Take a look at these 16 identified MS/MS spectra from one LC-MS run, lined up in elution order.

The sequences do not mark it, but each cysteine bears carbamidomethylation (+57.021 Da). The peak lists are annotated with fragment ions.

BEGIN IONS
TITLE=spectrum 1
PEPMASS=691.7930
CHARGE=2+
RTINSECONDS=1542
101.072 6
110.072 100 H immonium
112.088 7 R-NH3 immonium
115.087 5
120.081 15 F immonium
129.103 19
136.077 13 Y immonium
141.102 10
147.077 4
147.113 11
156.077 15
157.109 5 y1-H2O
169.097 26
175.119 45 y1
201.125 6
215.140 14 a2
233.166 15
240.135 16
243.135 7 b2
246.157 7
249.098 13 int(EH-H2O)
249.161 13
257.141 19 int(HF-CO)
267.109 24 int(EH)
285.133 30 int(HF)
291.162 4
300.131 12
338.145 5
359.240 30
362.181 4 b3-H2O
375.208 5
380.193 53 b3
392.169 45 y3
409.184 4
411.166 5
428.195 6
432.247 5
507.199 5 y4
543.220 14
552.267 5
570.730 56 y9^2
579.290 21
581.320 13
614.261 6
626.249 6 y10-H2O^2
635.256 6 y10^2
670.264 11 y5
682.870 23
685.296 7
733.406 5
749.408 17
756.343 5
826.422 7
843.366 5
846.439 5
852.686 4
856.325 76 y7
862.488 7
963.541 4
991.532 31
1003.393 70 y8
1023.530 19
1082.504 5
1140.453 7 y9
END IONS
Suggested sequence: IEHFGEYDGCR
Confidence: confident, 99%
Other candidates: none
PTMs: only the fixed ones
Molecular formula: C59H83N17O20S
Monoisotopic mass: 1381.5721 Da
From protein: Lipid A deacylase LpxR family protein (MXAN_3807, Q1D5T4)
Measured neutral mass: 1381.571 Da

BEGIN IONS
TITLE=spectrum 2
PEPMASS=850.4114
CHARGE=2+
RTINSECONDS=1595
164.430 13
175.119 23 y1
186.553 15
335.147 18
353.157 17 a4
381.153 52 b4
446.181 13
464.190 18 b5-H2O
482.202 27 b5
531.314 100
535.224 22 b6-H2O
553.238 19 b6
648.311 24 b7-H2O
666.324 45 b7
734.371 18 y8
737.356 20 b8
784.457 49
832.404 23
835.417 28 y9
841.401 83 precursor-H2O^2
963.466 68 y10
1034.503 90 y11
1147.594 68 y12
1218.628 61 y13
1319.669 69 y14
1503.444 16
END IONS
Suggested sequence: EGGHTALAQTAAAGTMGR
Confidence: fairly confident, 90%
Other candidates: none
PTMs: none
Molecular formula: C68H114N24O25S
Monoisotopic mass: 1698.8108 Da
From protein: Oxidoreductase, zinc-binding dehydrogenase family (MXAN_2532, Q1D9C2)
Measured neutral mass: 1698.808 Da

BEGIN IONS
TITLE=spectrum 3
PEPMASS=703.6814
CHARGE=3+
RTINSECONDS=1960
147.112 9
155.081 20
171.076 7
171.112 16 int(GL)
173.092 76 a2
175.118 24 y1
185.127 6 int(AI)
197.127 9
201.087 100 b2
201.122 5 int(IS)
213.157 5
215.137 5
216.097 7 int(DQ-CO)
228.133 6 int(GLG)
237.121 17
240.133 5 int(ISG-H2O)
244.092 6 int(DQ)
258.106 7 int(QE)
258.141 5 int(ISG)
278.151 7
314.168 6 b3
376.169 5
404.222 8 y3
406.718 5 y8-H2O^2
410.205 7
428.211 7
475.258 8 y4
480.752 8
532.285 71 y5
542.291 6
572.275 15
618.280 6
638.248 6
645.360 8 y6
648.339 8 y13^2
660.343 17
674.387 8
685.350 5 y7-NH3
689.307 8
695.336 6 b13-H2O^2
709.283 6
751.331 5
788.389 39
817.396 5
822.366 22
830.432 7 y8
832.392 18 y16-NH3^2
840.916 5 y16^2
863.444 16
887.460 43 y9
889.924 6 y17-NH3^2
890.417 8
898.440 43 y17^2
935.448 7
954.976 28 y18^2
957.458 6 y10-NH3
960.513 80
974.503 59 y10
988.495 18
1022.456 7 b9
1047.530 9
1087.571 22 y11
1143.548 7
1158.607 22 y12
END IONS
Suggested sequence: AELDQEQHAISGQGLGAQTR
Confidence: confident, 99%
Other candidates: none
PTMs: none
Molecular formula: C86H141N29O33
Monoisotopic mass: 2108.0247 Da
From protein: Uncharacterized protein (MXAN_4413, Q1D439)
Measured neutral mass: 2108.022 Da

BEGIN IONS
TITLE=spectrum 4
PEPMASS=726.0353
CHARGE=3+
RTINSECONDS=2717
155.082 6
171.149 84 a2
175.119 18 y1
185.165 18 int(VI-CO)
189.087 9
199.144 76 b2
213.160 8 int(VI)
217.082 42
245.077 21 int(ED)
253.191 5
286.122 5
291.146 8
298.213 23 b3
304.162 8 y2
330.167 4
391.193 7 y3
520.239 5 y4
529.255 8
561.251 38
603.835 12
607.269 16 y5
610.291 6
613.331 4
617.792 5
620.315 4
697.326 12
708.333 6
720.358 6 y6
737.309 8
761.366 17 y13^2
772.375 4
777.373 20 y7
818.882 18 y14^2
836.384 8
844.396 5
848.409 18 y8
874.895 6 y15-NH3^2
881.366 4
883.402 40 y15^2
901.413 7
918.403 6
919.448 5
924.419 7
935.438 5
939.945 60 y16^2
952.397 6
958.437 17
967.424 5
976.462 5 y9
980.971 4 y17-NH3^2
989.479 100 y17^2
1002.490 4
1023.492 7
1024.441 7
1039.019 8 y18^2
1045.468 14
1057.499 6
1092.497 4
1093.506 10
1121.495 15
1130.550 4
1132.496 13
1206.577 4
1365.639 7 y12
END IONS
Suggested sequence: VVVIEDRPEYQAGLSESER
Confidence: confident, 99%
Other candidates: none
PTMs: none
Molecular formula: C93H150N26O34
Monoisotopic mass: 2175.0808 Da
From protein: Peptide deformylase (def, Q1D6Y1)
Measured neutral mass: 2175.084 Da
Likely also present: SELPGMVEDAM(ox)AGK/2 at m/z 725.83, with 217.082: b2 | 330.167: b3 | 737.309: y7 | 836.384: y8 | 967.424: y9 | 1024.441: y10 | 1121.495: y11

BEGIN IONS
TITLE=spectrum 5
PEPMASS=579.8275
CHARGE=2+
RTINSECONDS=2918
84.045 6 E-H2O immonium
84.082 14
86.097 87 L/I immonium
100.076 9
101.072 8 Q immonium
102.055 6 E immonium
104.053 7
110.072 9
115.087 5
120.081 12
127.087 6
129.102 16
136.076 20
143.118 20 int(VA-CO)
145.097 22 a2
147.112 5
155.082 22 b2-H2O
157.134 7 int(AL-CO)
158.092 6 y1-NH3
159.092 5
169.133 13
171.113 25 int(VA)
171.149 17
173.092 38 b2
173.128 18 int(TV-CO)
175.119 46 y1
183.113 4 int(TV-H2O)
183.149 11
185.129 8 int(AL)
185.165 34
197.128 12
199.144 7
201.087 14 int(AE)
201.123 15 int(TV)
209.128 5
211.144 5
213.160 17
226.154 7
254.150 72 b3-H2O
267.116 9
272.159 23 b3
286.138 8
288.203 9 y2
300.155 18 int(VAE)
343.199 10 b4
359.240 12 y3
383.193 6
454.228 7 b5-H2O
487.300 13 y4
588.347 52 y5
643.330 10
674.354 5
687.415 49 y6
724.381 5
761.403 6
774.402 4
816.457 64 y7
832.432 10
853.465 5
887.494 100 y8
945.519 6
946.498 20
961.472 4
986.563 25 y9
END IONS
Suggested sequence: ATVAEVTQALR
Confidence: confident, 99%
Other candidates: none
PTMs: none
Molecular formula: C49H87N15O17
Monoisotopic mass: 1157.6404 Da
From protein: aspartate-semialdehyde dehydrogenase (asd, Q1D7W5)
Measured neutral mass: 1157.640 Da

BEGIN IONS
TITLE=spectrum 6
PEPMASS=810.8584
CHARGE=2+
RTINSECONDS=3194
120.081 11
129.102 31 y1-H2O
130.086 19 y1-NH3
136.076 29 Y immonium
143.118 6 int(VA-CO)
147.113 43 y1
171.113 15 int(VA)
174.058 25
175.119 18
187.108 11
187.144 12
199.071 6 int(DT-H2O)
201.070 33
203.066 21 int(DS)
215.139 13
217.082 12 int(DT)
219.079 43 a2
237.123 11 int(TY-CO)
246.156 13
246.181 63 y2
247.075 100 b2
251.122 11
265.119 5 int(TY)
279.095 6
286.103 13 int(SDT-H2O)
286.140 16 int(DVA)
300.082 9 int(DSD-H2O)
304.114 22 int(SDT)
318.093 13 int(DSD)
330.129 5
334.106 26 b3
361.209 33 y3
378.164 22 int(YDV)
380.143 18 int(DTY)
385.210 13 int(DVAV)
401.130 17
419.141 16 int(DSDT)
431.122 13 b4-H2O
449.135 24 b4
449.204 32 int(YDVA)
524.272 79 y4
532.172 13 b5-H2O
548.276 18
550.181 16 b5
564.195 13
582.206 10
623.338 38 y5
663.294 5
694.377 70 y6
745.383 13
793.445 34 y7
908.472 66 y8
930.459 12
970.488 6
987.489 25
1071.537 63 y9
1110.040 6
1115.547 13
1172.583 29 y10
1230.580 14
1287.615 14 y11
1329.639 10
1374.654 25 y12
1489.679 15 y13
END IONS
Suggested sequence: MDSDTYDVAVYDVK
Confidence: confident, 99%
Other candidates: none
PTMs: none
Molecular formula: C70H105N15O27S
Monoisotopic mass: 1619.7025 Da
From protein: Adventurous gliding motility protein AglU (aglU, Q1D806)
Measured neutral mass: 1619.702 Da

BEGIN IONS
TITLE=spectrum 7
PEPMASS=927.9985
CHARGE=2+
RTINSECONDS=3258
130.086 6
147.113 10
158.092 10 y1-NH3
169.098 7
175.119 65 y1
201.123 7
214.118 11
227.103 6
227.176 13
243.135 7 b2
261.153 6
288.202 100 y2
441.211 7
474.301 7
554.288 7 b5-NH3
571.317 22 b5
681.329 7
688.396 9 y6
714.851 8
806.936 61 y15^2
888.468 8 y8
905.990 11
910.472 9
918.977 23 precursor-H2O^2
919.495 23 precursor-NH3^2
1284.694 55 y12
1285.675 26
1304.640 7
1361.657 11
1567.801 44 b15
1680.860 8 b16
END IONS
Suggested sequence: LEATRPLGEAETAVELR
Confidence: fairly confident, 90%
Other candidates: none
PTMs: none
Molecular formula: C79H135N23O28
Monoisotopic mass: 1853.9847 Da
From protein: PDZ domain protein (MXAN_6725, Q1CXN1)
Measured neutral mass: 1853.982 Da

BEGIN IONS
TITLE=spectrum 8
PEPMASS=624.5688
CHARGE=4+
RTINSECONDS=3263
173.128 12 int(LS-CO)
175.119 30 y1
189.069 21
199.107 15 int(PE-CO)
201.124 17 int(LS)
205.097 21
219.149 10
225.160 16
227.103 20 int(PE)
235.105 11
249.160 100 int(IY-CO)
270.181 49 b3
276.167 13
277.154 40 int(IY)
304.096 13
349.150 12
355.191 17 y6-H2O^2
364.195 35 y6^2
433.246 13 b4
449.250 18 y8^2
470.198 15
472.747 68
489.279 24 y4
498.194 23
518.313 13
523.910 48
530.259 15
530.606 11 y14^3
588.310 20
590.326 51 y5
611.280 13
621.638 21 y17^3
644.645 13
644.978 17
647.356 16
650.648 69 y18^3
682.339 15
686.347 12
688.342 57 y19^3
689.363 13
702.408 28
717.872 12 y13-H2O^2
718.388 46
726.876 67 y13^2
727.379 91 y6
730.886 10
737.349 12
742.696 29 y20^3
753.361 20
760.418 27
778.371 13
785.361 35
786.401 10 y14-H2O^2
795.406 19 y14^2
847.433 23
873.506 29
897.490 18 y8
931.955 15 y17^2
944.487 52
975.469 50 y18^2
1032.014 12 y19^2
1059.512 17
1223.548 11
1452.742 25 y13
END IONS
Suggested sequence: GVIYLSGSEHPESLEGLHTSVQR
Confidence: confident, 99%
Other candidates: none
PTMs: none
Molecular formula: C108H171N31O37
Monoisotopic mass: 2494.2452 Da
From protein: Polyketide synthase type I (MXAN_4300, Q1D4E8)
Measured neutral mass: 2494.246 Da

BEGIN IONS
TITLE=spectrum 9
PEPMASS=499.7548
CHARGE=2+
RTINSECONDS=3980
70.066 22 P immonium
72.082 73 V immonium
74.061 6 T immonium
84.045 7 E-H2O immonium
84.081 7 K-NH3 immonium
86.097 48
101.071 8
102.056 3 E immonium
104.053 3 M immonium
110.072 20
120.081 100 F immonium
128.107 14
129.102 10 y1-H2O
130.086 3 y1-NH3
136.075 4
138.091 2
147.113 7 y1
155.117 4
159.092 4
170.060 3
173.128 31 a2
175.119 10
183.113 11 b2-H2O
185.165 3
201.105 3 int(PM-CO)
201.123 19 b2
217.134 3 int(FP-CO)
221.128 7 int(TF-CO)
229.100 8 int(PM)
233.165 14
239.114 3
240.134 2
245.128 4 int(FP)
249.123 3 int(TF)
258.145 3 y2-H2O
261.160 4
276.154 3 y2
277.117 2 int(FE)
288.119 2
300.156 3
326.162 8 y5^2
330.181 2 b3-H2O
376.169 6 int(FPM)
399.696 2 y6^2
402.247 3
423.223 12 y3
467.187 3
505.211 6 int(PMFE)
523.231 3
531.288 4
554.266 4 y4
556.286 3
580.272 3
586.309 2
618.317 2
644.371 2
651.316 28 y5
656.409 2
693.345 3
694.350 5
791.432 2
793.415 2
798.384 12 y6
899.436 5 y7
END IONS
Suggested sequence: VTFPMFEK
Confidence: confident, 99%
Other candidates: none
PTMs: none
Molecular formula: C48H71N9O12S
Monoisotopic mass: 997.4943 Da
From protein: Glutathione peroxidase (MXAN_2389, Q1D9R4)
Measured neutral mass: 997.495 Da
Likely also present: HEEAIQFLEGAVR/3 at m/z 500.26, with 175.119: y1 | 402.247: y4 | 467.187: b4 | 531.288: y5 | 580.272: b5 | 644.371: y6

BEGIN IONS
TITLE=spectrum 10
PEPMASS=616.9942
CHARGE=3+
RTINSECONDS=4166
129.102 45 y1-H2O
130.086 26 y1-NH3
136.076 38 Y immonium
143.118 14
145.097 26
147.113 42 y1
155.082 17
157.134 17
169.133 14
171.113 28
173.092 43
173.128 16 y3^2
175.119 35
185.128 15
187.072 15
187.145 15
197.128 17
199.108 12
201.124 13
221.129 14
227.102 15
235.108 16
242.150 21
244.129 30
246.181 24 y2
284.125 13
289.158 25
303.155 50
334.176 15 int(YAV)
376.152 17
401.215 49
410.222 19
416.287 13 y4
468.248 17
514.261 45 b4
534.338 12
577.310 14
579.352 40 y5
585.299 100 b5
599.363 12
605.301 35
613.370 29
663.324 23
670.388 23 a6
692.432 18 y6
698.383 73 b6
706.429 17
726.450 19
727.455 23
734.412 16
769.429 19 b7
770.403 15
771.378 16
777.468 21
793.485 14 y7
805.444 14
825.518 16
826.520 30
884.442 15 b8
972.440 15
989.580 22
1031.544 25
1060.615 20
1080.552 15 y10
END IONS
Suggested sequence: RLEDALADGDTIYAVVK
Confidence: confident, 99%
Other candidates: none
PTMs: none
Molecular formula: C81H133N21O28
Monoisotopic mass: 1847.9629 Da
From protein: Polyketide/non-ribosomal peptide synthetase (MXAN_2798, Q1D8K8)
Measured neutral mass: 1847.961 Da

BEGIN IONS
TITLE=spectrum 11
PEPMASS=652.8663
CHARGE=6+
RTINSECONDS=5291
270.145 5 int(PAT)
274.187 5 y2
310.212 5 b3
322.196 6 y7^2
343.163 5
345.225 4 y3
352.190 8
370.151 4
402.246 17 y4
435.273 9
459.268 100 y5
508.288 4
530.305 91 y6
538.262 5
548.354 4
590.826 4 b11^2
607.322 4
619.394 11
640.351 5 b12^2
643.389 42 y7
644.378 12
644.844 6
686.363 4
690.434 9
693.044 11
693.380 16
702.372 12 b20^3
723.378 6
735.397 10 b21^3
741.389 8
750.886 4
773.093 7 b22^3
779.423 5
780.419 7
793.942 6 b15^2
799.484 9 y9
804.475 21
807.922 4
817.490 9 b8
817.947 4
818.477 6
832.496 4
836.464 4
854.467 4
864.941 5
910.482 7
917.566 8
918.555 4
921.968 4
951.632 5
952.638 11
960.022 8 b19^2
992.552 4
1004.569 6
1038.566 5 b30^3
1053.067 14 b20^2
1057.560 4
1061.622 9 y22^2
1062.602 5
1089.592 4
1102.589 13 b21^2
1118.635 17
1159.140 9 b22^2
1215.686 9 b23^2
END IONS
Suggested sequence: VPLVGHTIPHEVLGHFGAGWVLLKPATQGTGVIAGGAVR
Confidence: confident, 99%
Other candidates: none
PTMs: none
Molecular formula: C181H287N51O46
Monoisotopic mass: 3911.1686 Da
From protein: Small ribosomal subunit protein uS5 (rpsE, Q1D758)
Measured neutral mass: 3911.154 Da

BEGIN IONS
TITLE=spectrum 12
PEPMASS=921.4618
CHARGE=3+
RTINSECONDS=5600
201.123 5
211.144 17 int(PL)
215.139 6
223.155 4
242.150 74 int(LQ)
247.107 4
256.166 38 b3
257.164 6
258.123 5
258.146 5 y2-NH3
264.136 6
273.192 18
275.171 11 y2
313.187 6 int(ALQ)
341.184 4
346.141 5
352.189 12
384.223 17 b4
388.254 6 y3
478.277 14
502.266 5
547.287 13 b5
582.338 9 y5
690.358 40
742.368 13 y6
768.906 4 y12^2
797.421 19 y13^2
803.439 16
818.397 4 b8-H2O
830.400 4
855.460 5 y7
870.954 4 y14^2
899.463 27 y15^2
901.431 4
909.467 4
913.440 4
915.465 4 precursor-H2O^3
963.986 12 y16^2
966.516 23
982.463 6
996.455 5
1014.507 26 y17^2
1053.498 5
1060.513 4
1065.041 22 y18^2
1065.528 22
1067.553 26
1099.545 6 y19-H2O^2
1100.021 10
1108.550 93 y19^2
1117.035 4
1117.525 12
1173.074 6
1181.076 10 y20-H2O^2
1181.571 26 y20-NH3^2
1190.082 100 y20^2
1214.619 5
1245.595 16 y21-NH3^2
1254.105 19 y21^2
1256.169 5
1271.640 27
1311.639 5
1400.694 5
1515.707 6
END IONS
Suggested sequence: AALQYSTTEGFGPLREWICGHLQK
Confidence: confident, 99%
Other candidates: none
PTMs: only the fixed ones
Molecular formula: C124H188N34O36S
Monoisotopic mass: 2761.3646 Da
From protein: Aminotransferase, class I and II family protein (MXAN_0212, Q1DFS9)
Measured neutral mass: 2761.364 Da

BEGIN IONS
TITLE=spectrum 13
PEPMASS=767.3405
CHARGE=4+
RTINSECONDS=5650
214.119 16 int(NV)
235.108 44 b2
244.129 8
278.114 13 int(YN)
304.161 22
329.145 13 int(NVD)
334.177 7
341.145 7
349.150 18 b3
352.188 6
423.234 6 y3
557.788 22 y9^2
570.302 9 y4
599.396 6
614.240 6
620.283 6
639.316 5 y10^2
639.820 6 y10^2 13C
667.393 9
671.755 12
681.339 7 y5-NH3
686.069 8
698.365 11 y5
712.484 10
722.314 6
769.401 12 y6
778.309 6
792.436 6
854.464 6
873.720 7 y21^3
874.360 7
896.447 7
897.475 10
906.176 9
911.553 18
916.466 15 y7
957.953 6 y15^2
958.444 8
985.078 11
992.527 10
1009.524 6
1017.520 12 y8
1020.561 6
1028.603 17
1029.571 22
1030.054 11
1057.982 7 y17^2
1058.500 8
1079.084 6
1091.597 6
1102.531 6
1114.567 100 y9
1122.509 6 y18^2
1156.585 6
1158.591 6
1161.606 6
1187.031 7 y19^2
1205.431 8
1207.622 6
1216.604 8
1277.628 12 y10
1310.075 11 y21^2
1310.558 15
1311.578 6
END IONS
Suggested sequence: AYNVDMEEAEHSFEHYPTFAQFFTR
Confidence: confident, 99%
Other candidates: none
PTMs: none
Molecular formula: C140H188N34O43S
Monoisotopic mass: 3065.3290 Da
From protein: Phosphatidylserine decarboxylase proenzyme (psd, Q1D614)
Measured neutral mass: 3065.333 Da

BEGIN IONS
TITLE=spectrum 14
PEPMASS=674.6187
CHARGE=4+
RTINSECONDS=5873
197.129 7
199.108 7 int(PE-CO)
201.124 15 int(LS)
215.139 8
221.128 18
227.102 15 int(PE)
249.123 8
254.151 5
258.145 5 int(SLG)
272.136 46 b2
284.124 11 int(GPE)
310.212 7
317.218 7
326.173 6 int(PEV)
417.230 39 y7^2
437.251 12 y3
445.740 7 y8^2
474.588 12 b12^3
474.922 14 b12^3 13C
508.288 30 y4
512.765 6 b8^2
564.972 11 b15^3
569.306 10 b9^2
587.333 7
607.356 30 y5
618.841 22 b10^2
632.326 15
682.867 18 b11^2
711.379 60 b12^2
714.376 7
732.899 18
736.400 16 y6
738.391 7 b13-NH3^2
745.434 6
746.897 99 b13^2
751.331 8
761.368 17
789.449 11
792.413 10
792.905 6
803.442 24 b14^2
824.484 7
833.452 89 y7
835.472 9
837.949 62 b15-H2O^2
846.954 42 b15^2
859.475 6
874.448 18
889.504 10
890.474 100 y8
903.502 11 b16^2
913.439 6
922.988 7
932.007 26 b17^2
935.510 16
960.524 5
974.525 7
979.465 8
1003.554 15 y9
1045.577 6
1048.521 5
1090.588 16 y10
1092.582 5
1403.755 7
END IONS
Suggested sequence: RDPERLQELVQGALSLGPEVAYVR
Confidence: confident, 99%
Other candidates: none
PTMs: none
Molecular formula: C118H195N35O37
Monoisotopic mass: 2694.4453 Da
From protein: Methyl accepting chemotaxis protein (mcp, Q1D8X3)
Measured neutral mass: 2694.446 Da
Likely also present: TFPAEAVCLATGGPGIVFGR/3 at m/z 674.02, with 249.123: b2 | 745.434: y7 | 859.475: y9 | 960.524: y10 | 1403.755: y14

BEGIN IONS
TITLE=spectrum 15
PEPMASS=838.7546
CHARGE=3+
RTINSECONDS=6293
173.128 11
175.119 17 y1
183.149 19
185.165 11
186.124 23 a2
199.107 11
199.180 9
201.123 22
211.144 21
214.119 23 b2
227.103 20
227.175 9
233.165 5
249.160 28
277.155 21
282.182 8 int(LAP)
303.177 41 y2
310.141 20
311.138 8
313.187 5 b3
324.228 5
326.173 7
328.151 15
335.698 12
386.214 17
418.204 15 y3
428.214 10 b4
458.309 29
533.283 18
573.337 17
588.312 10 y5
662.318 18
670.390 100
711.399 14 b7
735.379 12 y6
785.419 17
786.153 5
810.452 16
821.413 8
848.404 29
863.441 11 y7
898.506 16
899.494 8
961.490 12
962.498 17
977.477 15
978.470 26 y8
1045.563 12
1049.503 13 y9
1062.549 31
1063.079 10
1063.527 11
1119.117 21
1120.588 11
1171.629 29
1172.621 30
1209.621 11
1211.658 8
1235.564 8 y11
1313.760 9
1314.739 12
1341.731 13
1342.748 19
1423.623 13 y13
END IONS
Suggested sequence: NVVDVLAPALVGMDAADQFAVDQR
Confidence: fairly confident, 90%
Other candidates: none
PTMs: none
Molecular formula: C109H176N30O36S
Monoisotopic mass: 2513.2584 Da
From protein: Enolase (eno, Q1D401)
Measured neutral mass: 2513.242 Da
Likely also present: YLITQRPPTASLPLLWEFPGGR/3 at m/z 838.13, with 277.155: b2 | 386.214: y4 | 533.283: y5 | 848.404: y7 | 961.490: y8 | 1171.629: y10

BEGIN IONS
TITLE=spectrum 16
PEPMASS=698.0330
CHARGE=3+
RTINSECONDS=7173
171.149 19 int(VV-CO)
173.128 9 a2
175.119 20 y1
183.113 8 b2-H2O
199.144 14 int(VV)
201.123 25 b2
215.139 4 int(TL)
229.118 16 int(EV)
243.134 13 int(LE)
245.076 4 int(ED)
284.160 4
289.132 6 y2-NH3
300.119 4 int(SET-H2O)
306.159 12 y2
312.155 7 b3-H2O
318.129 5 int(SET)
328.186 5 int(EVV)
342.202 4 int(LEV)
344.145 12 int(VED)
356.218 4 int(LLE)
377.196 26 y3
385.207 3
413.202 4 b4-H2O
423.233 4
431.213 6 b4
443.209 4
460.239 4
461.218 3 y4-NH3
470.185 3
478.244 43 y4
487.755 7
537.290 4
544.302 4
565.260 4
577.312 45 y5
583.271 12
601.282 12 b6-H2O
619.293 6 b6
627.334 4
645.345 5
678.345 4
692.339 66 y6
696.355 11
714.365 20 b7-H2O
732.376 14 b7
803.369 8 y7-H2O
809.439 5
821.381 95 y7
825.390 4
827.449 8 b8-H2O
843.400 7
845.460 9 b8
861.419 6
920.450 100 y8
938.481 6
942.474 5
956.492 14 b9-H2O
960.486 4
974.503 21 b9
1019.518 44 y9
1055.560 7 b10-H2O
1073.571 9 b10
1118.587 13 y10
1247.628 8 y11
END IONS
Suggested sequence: LSETSTLLEVVVEDVTAMR
Confidence: confident, 99%
Other candidates: none
PTMs: none
Molecular formula: C89H154N22O33S
Monoisotopic mass: 2091.0769 Da
From protein: Uncharacterized protein (MXAN_3953, Q1D5E0)
Measured neutral mass: 2091.077 Da

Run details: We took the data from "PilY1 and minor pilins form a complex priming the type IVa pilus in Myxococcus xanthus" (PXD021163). Organism(s): Myxococcus xanthus DK 1622. Sample details: strain: DK1622 derivative. Enzyme: trypsin. These spectra were measured on Q Exactive.